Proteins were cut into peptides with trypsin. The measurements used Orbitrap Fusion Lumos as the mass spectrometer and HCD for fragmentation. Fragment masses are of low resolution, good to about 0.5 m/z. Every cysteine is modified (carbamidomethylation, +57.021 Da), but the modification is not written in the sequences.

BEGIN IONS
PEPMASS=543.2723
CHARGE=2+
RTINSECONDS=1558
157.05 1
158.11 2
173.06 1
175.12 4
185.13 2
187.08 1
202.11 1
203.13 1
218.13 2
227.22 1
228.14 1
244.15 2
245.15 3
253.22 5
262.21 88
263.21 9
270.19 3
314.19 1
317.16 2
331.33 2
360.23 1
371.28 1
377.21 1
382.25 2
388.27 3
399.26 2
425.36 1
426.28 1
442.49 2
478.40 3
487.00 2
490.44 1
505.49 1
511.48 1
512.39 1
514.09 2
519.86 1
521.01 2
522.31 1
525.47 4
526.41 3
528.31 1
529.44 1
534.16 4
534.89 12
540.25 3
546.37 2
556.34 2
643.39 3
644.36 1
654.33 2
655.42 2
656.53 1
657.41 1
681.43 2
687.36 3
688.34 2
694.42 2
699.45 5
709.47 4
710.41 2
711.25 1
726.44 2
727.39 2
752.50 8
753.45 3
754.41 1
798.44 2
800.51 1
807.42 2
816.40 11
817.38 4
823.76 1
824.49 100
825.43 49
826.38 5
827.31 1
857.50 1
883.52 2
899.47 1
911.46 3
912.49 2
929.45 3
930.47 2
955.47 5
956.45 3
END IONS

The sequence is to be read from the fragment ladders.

The 2+ precursor at m/z 543.2723 corresponds to a neutral mass of 1084.530 Da.

With water plus a proton (19.018) as the starting point, the y ladder from the C-terminus reads:
y1 175.12: +156.10 = R
y2 262.21: +87.09 = S
y4 540.25: +278.04 = possibly D + Y, or F + M, or M + M(+15.99)
y5 687.36: +147.11 = F
y6 816.40: +129.04 = E
What is left from the last y ion to MH+: 269.14 = possibly L/I + R

b ions: N-terminus first, starting mass one proton (1.007):
b2 270.19: +269.18 = possibly L/I + R
b4 546.37: +276.18 = possibly E + F, or E + M(+15.99), or L/I + Y
b5 709.47: +163.10 = Y
b6 824.49: +115.02 = D
b7 911.46: +86.97 = S
From the last b ion to the whole peptide (MH+, less water): 156.07 = R

These steps get as far as [269.18]EFYDSR, leaving the gaps open.

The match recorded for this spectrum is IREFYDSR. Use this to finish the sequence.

IR weighs 269.185, for the gap of 269.18.
The peptide's calculated mass is 1084.530 Da.

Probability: 99%
Marked peaks: 824.49 = b6; 262.21 = y2; 825.43 = b6+i; 816.40 = y6; 253.22 = b2-NH3; 955.47 = y7-NH3; 709.47 = b5; 817.38 = y6+i; 175.12 = y1; 245.15 = y2-NH3; 911.46 = b7; 687.36 = y5; 956.45 = y7-NH3+i; 270.19 = b2; 540.25 = y4; 807.42 = b6-NH3; 382.25 = b3-NH3; 883.52 = a7; 546.37 = b4; 912.49 = b7+i; 688.34 = y5+i; 710.41 = b5+i